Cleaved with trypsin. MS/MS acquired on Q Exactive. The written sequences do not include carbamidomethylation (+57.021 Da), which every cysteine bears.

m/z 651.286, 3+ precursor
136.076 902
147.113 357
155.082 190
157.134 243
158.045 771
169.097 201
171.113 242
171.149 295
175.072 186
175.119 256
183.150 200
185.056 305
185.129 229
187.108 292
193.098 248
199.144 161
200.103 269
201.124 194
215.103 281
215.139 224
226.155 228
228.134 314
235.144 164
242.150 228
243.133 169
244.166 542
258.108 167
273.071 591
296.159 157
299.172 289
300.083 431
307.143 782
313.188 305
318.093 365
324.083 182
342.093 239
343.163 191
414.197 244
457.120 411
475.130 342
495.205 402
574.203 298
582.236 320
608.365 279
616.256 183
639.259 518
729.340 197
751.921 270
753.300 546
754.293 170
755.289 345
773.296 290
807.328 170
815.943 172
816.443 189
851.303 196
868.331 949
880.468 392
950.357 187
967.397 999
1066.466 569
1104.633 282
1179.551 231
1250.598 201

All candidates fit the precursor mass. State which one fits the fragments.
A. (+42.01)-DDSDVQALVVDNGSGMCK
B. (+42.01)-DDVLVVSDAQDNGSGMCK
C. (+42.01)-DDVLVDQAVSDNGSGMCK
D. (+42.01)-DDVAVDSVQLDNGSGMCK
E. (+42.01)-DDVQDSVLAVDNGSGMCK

Result: A, (+42.01)-DDSDVQALVVDNGSGMCK. Matched b and y ions by option: 16 for A, 9 for B, 9 for C, 9 for D and 11 for E.

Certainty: near certain, 99%
Peak assignments: 967.40 y9, 868.33 y8, 307.14 y2, 158.05 b1, 273.07 b2, 1066.47 y10, 753.30 y7, 639.26 y6, 300.08 int. DSD-18, 457.12 b4-18, 495.21 y4, 318.09 int. DSD, 147.11 y1, 755.29 b7-18, 475.13 b4, 582.24 y5, 228.13 int. VQ, 313.19 int. QAL, 574.20 b5, 171.15 int. VV-28, 187.11 int. DV-28, 773.30 b7, 299.17 int. VQA, 215.10 int. DV, 200.10 int. QA, 414.20 int. DVQA, 157.13 int. AL-28, 342.09 b3-18, 1179.55 y11, 185.13 int. AL, 1250.60 y12, 851.30 y8-17, 343.16 int. DVQ, 199.14 int. VV